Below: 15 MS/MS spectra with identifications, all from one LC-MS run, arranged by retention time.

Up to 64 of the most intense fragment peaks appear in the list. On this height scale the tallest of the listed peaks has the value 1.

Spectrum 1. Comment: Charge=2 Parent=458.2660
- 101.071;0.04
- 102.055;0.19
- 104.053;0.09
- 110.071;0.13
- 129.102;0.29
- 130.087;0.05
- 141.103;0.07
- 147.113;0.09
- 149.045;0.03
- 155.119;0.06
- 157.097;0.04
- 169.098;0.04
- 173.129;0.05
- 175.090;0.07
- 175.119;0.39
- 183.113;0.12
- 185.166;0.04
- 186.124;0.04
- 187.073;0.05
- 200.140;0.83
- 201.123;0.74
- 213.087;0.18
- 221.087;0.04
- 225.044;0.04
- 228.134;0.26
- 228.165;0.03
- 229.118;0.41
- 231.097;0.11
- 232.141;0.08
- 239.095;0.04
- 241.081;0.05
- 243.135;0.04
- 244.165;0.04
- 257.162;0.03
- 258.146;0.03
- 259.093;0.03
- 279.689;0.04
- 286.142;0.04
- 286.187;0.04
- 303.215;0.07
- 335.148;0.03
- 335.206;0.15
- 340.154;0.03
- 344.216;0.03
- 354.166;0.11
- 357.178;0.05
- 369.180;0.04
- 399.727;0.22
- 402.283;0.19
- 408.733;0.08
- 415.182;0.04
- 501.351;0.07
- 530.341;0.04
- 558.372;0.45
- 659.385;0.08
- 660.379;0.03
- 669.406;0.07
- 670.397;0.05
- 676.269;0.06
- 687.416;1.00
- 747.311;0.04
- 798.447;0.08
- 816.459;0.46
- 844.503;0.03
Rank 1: VEEGVVKR
Confidence: 99%
Could also be: none
Peak annotations:
y6	687.42
a2	201.12
y7	816.46
y5	558.37
b2	229.12
y1	175.12
internal GV-28	129.10
y7-18(2+)	399.73
E immonium	102.06
y3	402.28
y6-18(2+)	335.21
internal EE-28	231.10
y7-18	798.45
y7(2+)	408.73
y6-18	669.41
y2	303.22
y4	501.35
internal EG	187.07
internal EE-18	241.08
y2-17	286.19
internal GV	157.10
internal EGV	286.14
y5(2+)	279.69
b4	415.18
b3-18	340.15
internal EE	259.09

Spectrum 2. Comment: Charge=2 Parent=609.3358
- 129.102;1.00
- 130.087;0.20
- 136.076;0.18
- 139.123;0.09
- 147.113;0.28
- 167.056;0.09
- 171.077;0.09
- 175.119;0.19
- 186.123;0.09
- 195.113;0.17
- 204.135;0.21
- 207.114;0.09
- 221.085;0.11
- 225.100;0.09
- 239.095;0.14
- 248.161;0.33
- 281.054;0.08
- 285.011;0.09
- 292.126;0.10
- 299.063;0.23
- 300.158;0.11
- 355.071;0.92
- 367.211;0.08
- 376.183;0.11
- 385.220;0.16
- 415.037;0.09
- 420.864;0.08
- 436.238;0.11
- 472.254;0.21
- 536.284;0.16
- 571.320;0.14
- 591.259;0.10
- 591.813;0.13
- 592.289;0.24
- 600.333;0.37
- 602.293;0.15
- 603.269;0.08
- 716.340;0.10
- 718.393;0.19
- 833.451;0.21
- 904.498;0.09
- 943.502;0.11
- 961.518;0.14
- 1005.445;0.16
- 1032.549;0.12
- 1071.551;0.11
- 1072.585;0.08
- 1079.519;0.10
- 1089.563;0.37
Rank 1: KGAGSVFVSHTK
Confidence: 99%
Could also be: none
Peak annotations:
y1-18	129.10
y11	1089.56
prec-18(2+)	600.33
y2	248.16
y1	147.11
b9	833.45
y4	472.25
y1-17	130.09
y6	718.39
y3	385.22
b11(2+)	536.28
y5	571.32
y9	961.52
y10	1032.55
b11	1071.55
y9-18	943.50
b2	186.12
y8	904.50
y3-18	367.21

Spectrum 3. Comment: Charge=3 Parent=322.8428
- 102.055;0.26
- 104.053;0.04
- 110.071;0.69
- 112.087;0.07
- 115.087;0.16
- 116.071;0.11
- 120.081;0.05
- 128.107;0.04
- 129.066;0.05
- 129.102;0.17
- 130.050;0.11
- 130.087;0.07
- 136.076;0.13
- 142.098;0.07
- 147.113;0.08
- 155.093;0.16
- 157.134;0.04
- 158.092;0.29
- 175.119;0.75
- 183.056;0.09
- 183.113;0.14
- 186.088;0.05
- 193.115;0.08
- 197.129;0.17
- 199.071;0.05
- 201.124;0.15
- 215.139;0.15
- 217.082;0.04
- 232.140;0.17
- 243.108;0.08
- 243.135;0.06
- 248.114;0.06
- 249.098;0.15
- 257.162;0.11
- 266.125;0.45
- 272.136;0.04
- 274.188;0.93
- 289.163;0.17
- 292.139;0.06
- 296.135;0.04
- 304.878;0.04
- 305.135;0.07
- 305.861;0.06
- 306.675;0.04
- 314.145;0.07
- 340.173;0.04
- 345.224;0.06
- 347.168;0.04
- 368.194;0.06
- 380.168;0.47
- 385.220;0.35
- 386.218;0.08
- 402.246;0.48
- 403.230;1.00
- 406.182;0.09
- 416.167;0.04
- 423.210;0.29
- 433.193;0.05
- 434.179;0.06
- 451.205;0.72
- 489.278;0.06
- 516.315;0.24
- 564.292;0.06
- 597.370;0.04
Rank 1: HQGGALEVR
Confidence: 99%
Could also be: none
Peak annotations:
y3	403.23
y2	274.19
y1	175.12
b5	451.21
H immonium	110.07
b4	380.17
b2	266.13
y3-18	385.22
a5	423.21
y1-17	158.09
E immonium	102.06
y4	516.32
b2-17	249.10
internal LE-28	215.14
y2-17	257.16
y3-18(2+)	193.12
internal QGG	243.11
R-17 immonium	112.09
internal QGGA	314.15
b3-18	305.14
b5-17	434.18
b6	564.29
b2-18	248.11
internal LE	243.14
internal GA	129.07
internal QG	186.09
b5-18	433.19
b7(2+)	347.17

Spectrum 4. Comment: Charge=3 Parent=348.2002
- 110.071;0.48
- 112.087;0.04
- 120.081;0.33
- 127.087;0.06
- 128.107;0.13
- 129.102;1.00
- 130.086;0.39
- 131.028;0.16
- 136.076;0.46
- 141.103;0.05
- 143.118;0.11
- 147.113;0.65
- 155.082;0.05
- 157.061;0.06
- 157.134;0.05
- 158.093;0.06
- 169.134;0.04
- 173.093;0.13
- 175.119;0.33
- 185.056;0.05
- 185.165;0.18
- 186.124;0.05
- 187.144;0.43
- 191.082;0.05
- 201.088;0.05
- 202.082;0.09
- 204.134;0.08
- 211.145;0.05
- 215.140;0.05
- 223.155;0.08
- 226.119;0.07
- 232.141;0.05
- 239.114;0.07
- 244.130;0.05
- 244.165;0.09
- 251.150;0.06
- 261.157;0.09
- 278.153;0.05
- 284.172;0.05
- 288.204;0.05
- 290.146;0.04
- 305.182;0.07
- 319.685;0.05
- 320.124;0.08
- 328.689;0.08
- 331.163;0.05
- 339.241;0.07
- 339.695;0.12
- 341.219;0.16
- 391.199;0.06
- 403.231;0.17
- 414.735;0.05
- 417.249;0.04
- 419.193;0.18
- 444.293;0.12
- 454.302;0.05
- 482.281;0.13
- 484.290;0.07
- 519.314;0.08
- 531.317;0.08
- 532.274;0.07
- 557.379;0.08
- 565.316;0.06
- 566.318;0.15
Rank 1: TLATHTLTGK
Confidence: 99%
Could also be: none
Peak annotations:
y1-18	129.10
y1	147.11
H immonium	110.07
a2	187.14
y1-17	130.09
y6(2+)	328.69
y5	519.31
y2	204.13
y3	305.18
y6-18(2+)	319.69
b2	215.14
y2-18	186.12
y8(2+)	414.74

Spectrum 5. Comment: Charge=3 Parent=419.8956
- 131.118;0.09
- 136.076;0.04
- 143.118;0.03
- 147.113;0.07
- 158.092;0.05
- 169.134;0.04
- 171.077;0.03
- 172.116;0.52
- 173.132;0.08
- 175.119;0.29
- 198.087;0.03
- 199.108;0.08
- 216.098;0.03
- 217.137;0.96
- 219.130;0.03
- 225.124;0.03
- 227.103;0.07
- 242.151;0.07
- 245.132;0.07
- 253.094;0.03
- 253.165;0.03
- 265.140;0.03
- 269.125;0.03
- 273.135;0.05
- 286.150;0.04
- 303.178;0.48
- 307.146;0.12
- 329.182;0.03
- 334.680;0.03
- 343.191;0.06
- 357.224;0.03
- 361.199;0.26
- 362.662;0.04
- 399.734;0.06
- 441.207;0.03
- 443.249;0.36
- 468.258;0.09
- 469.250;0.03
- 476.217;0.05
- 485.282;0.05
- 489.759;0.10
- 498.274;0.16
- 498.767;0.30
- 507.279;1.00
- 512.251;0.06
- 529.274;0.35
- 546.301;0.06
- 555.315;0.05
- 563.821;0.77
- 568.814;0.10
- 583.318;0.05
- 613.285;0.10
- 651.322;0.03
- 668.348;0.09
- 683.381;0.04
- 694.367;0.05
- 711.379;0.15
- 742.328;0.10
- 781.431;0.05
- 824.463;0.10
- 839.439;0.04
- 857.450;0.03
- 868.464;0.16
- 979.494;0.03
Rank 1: MLQSIRPEQR
Confidence: 99%
Could also be: none
Peak annotations:
y8(2+)	507.28
a2	217.14
y9(2+)	563.82
y2	303.18
y7(2+)	443.25
y4	529.27
y8-17(2+)	498.77
y1	175.12
y7-17	868.46
y8-18(2+)	498.27
y5-17	668.35
internal PE-28	199.11
b2	245.13
internal PE	227.10
internal LQ	242.15
y5(2+)	343.19
y6(2+)	399.73
y4-17	512.25
y6-17	781.43
y1-17	158.09
internal QSIR	485.28
y2-17	286.15
b8-18(2+)	469.25
internal QS-18	198.09
internal SIR	357.22
internal LQS	329.18
y5-17(2+)	334.68
internal QS	216.10
y4(2+)	265.14

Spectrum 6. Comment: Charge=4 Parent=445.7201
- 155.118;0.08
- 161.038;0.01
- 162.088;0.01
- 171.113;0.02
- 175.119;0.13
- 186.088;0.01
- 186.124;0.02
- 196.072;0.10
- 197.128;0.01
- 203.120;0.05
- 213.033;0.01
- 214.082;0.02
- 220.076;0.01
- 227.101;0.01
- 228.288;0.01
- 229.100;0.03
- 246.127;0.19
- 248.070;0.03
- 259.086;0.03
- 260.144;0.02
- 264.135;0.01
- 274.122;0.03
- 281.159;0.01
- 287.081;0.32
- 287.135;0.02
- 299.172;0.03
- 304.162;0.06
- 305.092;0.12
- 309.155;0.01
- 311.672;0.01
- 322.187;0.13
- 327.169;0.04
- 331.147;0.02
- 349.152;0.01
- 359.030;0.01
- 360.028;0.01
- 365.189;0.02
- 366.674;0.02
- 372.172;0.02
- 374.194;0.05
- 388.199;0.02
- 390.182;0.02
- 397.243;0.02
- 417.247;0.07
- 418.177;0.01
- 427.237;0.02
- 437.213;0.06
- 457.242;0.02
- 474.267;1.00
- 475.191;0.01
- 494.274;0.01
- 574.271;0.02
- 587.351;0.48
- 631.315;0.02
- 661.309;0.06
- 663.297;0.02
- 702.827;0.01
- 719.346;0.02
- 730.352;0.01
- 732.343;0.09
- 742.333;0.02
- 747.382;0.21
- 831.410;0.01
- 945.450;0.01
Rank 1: VMKQYGQNVASHDFR
Confidence: 99%
Could also be: none
Peak annotations:
y1	175.12
y2	322.19
y6	732.34
y5	661.31
y3	437.21
a2	203.12
y4	574.27
y6(2+)	366.67
y8	945.45
y7	831.41
Likely also present: GSC(+57.02)IGLER, 2+, precursor 446.22. Ions: y2 304.16, b3 305.09, y3 417.25, b4 418.18, y4 474.27, y5 587.35, y6 747.38

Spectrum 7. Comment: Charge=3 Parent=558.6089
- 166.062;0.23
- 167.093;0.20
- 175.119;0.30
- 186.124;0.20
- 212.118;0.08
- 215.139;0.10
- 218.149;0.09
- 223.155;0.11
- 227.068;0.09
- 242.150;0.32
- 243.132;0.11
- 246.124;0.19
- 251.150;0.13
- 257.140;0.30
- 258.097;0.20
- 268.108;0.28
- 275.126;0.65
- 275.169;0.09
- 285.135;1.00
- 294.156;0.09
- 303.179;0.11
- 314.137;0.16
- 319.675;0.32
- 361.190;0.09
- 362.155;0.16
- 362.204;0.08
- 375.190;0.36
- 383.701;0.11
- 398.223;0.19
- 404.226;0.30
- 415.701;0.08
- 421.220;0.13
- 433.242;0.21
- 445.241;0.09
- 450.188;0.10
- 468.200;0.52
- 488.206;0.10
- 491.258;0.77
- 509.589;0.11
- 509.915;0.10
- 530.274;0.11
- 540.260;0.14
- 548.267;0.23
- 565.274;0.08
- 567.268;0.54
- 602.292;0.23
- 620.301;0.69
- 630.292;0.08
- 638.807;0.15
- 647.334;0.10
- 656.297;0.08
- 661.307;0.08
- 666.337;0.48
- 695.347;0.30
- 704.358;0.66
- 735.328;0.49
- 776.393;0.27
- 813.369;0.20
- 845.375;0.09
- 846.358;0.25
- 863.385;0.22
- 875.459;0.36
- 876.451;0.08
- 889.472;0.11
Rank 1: FHIEEEGKGVDASGAK
Confidence: 99%
Could also be: none
Peak annotations:
b2	285.14
y8	704.36
a2	257.14
y14(2+)	695.35
y6	548.27
y5	433.24
b3	398.22
y13(2+)	638.81
y10	889.47
y15(3+)	509.59
y7	647.33
y2	218.15
y10(2+)	445.24
y3	275.17
b5	656.30
y4	362.20
y12-18(2+)	565.27
y13-17(2+)	630.29

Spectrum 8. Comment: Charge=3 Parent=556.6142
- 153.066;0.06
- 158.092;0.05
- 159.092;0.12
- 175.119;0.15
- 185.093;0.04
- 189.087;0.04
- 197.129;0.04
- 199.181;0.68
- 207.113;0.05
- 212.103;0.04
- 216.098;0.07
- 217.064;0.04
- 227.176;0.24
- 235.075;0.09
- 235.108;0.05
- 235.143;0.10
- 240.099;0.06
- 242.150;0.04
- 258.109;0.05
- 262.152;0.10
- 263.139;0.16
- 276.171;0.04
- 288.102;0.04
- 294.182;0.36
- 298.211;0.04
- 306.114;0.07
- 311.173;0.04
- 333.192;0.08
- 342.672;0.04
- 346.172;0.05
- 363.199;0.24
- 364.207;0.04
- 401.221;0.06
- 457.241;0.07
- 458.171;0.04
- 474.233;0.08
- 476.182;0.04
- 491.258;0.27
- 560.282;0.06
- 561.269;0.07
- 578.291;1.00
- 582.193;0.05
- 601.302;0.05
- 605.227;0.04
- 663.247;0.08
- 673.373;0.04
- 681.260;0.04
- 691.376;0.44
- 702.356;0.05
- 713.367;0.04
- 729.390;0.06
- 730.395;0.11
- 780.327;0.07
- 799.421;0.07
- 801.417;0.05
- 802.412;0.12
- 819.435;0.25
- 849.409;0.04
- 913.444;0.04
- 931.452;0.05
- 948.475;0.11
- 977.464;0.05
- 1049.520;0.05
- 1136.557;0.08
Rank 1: LIASM(+15.99)STEQLSQTSR
Confidence: 99%
Could also be: none
Peak annotations:
y5	578.29
a2	199.18
y6	691.38
y4	491.26
y7	819.44
y3	363.20
b2	227.18
y1	175.12
y7-17	802.41
y8	948.48
y2	262.15
internal SM(+15.99)	235.08
y10	1136.56
y4-17	474.23
internal QLSQ	457.24
internal SQ	216.10
internal ASM(+15.99)	306.11
y5-17	561.27
internal EQ-18	240.10
y5-18	560.28
internal EQ	258.11
y3-17	346.17
y8-17	931.45
b9	977.46
y1-17	158.09
b7-18	702.36
b6-18	601.30
y9	1049.52
y7-18	801.42
internal ASM(+15.99)-18	288.10
b8	849.41
internal SM(+15.99)-18	217.06
b3	298.21
internal QL	242.15
internal ST	189.09

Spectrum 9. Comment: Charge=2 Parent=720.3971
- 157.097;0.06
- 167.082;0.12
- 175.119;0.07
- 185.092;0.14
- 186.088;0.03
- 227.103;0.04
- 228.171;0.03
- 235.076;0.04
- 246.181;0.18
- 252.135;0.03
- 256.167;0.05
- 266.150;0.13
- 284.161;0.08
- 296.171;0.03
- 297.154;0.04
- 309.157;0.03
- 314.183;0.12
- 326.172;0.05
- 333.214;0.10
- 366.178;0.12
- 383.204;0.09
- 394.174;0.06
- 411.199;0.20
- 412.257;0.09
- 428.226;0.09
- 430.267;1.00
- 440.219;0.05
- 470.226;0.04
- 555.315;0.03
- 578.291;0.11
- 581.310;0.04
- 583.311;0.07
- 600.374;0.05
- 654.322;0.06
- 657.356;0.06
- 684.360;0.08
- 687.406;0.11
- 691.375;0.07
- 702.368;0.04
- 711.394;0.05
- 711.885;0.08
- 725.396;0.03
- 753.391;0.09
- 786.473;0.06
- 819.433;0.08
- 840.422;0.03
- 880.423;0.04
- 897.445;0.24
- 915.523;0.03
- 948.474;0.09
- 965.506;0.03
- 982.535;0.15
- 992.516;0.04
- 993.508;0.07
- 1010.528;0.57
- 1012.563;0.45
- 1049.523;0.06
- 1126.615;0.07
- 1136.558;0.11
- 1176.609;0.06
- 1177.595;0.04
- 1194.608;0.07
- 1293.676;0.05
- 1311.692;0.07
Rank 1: KGQNPEVSGIPSVK
Confidence: 99%
Could also be: none
Peak annotations:
y4	430.27
b10	1010.53
y10	1012.56
b9	897.45
b4-17	411.20
y2	246.18
a10	982.54
internal PS	185.09
internal PSV-18	266.15
b3	314.18
internal PS-18	167.08
y7	687.41
y3	333.21
b7	753.39
b4	428.23
y4-18	412.26
internal PSV	284.16
prec-17(2+)	711.89
y11	1126.62
y13	1311.69
b12	1194.61
internal PEVSGI	583.31
b10-17	993.51
b12-18	1176.61
y8	786.47
internal PS-28	157.10
b6	654.32
internal PEV	326.17
b9-18(2+)	440.22
y6	600.37
prec-18(2+)	711.39
b13	1293.68
b3-17	297.15
b12-17	1177.60
b10-18	992.52
internal PEVSG	470.23
internal PE	227.10
b9-17	880.42
b8	840.42
b3-18	296.17
y2-18	228.17
y9	915.52
internal GQ	186.09
a7	725.40

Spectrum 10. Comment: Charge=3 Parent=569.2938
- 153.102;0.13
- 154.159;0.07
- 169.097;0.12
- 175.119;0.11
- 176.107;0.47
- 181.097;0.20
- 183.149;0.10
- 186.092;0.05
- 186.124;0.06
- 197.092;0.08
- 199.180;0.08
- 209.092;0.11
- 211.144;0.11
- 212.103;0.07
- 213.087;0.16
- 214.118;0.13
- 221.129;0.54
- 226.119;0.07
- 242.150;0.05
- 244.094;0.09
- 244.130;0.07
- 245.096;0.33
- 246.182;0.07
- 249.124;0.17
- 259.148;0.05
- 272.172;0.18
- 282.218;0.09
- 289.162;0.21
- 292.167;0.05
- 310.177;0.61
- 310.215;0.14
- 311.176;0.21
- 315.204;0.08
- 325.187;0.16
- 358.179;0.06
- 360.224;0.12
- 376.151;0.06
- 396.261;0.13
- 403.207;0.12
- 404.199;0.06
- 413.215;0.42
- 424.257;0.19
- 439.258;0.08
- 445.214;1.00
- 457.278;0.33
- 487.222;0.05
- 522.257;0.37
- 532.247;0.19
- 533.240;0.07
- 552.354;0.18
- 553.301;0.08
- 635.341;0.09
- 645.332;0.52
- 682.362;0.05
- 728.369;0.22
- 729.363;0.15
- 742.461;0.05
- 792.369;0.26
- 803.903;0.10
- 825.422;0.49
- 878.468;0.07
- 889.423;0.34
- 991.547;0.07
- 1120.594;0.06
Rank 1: VNEDKELDKLPDYK
Confidence: 99%
Could also be: none
Peak annotations:
y2	310.18
y4	522.26
b2	214.12
y13(2+)	803.90
y5	635.34
b2-17	197.09
y8	991.55
y7	878.47
a2	186.12
y9	1120.59
y11(2+)	682.36
y2-18	292.17

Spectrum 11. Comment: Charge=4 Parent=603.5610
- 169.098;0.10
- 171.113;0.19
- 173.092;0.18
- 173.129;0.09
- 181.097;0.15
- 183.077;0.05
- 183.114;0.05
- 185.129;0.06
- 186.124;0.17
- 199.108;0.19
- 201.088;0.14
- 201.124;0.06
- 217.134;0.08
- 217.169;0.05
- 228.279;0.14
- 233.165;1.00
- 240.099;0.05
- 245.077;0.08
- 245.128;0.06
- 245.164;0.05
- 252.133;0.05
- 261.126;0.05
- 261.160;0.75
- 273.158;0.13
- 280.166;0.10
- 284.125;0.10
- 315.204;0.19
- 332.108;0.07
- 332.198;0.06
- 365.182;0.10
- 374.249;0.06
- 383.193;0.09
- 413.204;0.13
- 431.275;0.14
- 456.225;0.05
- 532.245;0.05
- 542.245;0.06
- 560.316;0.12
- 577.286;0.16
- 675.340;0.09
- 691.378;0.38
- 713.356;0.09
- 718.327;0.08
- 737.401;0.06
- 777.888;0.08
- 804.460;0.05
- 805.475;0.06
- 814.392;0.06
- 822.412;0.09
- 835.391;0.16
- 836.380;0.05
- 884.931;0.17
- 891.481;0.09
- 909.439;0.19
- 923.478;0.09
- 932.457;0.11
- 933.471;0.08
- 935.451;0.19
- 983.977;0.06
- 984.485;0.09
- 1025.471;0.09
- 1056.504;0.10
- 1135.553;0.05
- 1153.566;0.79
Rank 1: IFIAPTVDESGKPFSFDEQRK
Confidence: 99%
Could also be: none
Peak annotations:
a2	233.17
y9	1153.57
b2	261.16
internal PT	199.11
y7	909.44
internal PT-28	171.11
y16(2+)	935.45
y15(2+)	884.93
internal GK	186.12
y9(2+)	577.29
y14(2+)	835.39
internal PT-18	181.10
y3	431.28
internal PTVD	413.20
internal SGK	273.16
y4	560.32
y8	1056.50
internal AP	169.10
internal TV-28	173.13
y5	675.34
y12(2+)	713.36
y17(2+) isotope	984.49
y6	822.41
internal DE	245.08
internal PF-28	217.13
y13(2+)	777.89
internal DES	332.11
b3	374.25
y17(2+)	983.98
internal FIA	332.20
internal PTVDE	542.25
internal PF	245.13
internal TV	201.12
internal IA	185.13
internal TV-18	183.11
y9-18	1135.55

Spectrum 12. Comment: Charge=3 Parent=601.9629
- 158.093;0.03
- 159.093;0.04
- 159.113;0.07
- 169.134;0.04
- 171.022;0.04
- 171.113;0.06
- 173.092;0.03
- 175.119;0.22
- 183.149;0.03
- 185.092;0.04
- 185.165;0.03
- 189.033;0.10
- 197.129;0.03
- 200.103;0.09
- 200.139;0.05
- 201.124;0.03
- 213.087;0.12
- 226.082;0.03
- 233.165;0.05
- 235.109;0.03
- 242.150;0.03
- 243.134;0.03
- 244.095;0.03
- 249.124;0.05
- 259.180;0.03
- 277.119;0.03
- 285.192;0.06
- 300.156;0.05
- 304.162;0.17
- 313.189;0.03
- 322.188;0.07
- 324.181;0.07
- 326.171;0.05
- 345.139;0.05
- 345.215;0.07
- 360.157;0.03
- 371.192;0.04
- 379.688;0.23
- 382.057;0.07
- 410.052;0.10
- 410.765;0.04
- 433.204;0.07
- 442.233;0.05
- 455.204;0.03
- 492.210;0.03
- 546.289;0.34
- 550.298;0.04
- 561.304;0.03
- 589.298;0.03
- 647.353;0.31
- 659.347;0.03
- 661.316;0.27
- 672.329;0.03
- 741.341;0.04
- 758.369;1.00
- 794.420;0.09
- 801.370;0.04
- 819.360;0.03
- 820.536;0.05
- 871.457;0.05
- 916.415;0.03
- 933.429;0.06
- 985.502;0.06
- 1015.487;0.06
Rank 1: AAGLEFTENLPDIEER
Confidence: 99%
Could also be: none
Peak annotations:
y6	758.37
y4	546.29
y5	661.32
y6(2+)	379.69
y1	175.12
y2	304.16
internal PD	213.09
b3	200.10
y3	433.20
a4	285.19
internal GL	171.11
y8	985.50
b9	933.43
internal LPD	326.17
y7	871.46
internal TEN	345.14
b5	442.23
internal FT	249.12
internal GLE	300.16
internal PD-28	185.09
y6-17	741.34
internal AGLE	371.19
b9-17	916.42
y1-17	158.09
internal EN-18	226.08
internal LE	243.13
internal EF	277.12
b7-18	672.33
b4	313.19
b6	589.30
internal EN	244.10
a6	561.30
internal AGL	242.15
internal FTEN	492.21

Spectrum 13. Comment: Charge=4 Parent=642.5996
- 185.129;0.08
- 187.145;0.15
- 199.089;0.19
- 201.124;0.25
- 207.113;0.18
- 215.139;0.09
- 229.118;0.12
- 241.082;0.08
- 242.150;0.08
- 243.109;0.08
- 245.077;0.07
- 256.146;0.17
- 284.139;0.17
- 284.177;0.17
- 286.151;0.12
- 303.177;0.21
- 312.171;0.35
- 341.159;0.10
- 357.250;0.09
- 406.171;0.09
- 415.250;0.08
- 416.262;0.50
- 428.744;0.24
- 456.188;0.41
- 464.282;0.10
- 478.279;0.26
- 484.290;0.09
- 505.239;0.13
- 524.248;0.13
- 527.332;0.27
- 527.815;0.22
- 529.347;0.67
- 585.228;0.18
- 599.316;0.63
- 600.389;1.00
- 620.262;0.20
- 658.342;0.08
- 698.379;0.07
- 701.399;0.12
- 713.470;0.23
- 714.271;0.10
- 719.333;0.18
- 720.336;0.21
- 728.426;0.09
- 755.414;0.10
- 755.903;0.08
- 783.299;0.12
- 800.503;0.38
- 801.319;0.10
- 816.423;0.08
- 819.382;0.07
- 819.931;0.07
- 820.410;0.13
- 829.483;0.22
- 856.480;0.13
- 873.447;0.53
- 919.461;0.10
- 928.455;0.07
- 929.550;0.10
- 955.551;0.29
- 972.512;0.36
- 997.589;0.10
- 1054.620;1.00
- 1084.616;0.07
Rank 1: IGLIHGHQVVPWGDEESLALIQR
Confidence: 99%
Could also be: none
Peak annotations:
b10	1054.62
y5	600.39
y4	529.35
y3	416.26
internal PWGD	456.19
y7	800.50
b9	955.55
b9(2+)	478.28
internal SL	201.12
b8(2+)	428.74
y6	713.47
b10(2+)	527.82
y2	303.18
internal PW-28	256.15
internal PW	284.14
b8	856.48
y2-17	286.15
internal PWG	341.16
internal PWGDEE	714.27
b14(2+)	755.41
y8	929.55
b17-17(2+)	919.46
b7	728.43
internal IQ	242.15
internal LA	185.13
internal DE	245.08
b15(2+)	819.93

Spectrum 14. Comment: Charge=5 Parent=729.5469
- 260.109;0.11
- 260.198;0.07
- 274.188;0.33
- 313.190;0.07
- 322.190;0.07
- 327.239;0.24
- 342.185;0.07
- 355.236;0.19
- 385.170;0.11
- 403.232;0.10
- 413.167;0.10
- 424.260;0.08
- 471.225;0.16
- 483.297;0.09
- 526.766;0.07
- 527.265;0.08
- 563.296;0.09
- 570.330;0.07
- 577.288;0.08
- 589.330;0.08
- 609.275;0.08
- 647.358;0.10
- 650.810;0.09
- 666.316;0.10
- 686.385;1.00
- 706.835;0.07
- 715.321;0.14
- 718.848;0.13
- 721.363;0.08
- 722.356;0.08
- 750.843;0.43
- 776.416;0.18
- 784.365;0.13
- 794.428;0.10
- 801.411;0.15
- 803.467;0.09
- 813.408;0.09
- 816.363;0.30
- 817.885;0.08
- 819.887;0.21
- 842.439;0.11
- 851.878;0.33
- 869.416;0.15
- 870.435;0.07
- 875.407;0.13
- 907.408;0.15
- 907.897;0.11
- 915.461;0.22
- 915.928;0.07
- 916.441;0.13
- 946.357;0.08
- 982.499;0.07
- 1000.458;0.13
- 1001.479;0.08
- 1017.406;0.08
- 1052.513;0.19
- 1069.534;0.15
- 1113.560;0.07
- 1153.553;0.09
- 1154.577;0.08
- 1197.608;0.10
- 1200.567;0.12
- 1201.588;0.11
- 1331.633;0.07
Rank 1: VAAIQSIFISHPTGEMMQAMAEM(+15.99)THNDPSVEVR
Confidence: 98%
Could also be: none
Peak annotations:
y6	686.39
y13(2+)	750.84
y2	274.19
y15(2+)	851.88
y14(2+)	816.36
a4	327.24
y8	915.46
y15-64(2+)	819.89
y9	1052.51
b4	355.24
b15(2+)	776.42
y16-17(2+)	907.41
y7	801.41
y12(2+)	715.32
y14-64(2+)	784.37
y13-64(2+)	718.85
internal MQ	260.11
internal PTGE	385.17
y3	403.23
y10	1153.55
b5	483.30
y11(2+)	650.81
y10(2+)	577.29
y9(2+) isotope	527.27
y5	589.33
y9(2+)	526.77
internal AIQ	313.19
b6	570.33

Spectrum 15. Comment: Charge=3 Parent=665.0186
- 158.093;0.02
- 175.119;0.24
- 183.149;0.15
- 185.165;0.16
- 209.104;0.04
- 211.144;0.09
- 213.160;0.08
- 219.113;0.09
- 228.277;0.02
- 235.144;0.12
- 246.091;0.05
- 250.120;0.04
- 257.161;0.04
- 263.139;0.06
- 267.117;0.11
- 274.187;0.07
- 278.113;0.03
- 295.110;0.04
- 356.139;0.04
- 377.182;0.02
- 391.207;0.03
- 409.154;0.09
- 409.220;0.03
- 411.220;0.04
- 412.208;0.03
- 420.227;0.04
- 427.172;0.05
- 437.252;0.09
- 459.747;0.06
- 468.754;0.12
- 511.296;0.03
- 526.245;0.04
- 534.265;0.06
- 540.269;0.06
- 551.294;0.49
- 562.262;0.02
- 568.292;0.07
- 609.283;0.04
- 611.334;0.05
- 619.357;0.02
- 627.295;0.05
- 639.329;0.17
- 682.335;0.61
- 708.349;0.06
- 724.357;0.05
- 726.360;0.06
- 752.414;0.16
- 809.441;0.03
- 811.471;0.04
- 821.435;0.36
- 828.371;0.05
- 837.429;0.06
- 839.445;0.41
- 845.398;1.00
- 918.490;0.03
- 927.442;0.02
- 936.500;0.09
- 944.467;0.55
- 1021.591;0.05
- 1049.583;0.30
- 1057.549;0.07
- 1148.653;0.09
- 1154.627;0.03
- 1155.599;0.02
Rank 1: IVSMHALSPIVYMNYVR
Confidence: 99%
Could also be: none
Peak annotations:
y6	845.40
y5	682.34
y7	944.47
y4	551.29
b8	839.45
b8-18	821.44
b10	1049.58
y1	175.12
b6	639.33
a2	185.17
b7	752.41
internal PI-28	183.15
internal VY-28	235.14
b9(2+)	468.75
internal YM-28	267.12
internal YMN	409.15
y3	437.25
b11	1148.65
internal PI	211.14
b9	936.50
b2	213.16
b5	568.29
y8	1057.55
y2	274.19
internal VY	263.14
b9-18(2+)	459.75
y4-17	534.27
a6	611.33
a10	1021.59
y6-17	828.37
internal MN	246.09
y2-17	257.16
b8-18(2+)	411.22
internal SMH	356.14
b8(2+)	420.23
internal NY-28	250.12
internal HA	209.10
internal YM	295.11
internal HALS	409.22
b9-18	918.49
internal NY	278.11
y1-17	158.09
y7-17	927.44
internal NYV	377.18

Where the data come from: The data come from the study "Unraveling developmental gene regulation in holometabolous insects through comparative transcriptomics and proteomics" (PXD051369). The sample was sourced from Bombyx mori. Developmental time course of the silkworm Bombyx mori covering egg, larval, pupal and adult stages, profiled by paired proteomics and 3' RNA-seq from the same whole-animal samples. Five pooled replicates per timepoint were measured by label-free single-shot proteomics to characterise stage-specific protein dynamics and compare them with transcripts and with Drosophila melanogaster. Experimental condition: material: whole animal; time: egg, freshly laid (white); stage: egg. Peptides were generated by digestion with trypsin. Acquired on Orbitrap Exploris 480 with HCD.